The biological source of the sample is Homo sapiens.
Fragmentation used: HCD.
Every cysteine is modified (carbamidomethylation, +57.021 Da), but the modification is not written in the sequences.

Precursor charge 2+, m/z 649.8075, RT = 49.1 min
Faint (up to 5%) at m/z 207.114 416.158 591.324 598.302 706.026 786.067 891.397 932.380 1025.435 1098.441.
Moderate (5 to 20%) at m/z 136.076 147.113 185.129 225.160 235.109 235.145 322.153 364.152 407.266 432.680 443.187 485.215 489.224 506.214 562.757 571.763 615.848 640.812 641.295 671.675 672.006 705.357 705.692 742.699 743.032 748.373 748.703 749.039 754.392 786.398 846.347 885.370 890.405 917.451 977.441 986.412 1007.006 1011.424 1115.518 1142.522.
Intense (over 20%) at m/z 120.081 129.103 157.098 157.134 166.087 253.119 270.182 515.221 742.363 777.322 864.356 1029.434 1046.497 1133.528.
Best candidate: GVLPSHYYESF
Certainty: near certain, 99%
Could also be: nothing close
PTMs: none | Elemental formula: C62H83N13O18 | Monoisotopic mass: 1297.5979 Da | Mass error: +2.0 ppm | Share of listed intensity explained: 64% | Protein: Signal-transducing adaptor protein 2 (STAP2, Q9UGK3) | Protein's organism: Homo sapiens
Fragment matches:
y1+ 166.087
y2+ 253.119
y7+ 932.380
y8+ 1029.434
y8++ 515.221
y9+ 1142.522
y9++ 571.763
b2+ 157.098
b3+ 270.182
b6+ 591.324
b7+ 754.392
b8+ 917.451
b9+ 1046.497
b10+ 1133.528
y2-H2O+ 235.109
y3-H2O+ 364.152
y8-H2O+ 1011.424
y8-H2O++ 506.214
y9-H2O++ 562.757
b10-H2O+ 1115.518
a2+ 129.103
prec-NH3++ 641.295
internal PSH 322.153
internal PSHY 485.215
internal PSHYYE 777.322
imm(F) 120.081
imm(Y) 136.076